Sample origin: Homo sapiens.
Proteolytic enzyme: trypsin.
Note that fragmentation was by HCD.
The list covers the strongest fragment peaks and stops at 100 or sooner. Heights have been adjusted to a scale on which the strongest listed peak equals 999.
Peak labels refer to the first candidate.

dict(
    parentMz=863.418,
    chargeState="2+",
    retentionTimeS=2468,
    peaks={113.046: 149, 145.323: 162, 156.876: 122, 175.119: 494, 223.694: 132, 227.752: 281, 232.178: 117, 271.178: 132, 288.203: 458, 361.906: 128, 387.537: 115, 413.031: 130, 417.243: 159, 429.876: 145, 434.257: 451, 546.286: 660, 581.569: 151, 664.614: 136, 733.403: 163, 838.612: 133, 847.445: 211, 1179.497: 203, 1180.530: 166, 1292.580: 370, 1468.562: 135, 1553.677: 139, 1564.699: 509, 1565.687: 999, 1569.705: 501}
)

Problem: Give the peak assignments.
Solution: y1+ 175.119, y2-NH3+ 271.178, y2+ 288.203, y3+ 417.243, b1+ 434.257, y4+ 546.286, b4+ 733.403, b5+ 847.445, y10+ 1179.497, b8+ 1180.530, y11+ 1292.580

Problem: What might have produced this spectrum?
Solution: [+304.2071]-ELGENMSDEELR
Assignment confidence: 99%
Alternatives: -

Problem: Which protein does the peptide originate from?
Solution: Centrin-3 (CETN3, O15182), residues 129 to 140.

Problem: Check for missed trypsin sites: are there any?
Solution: No.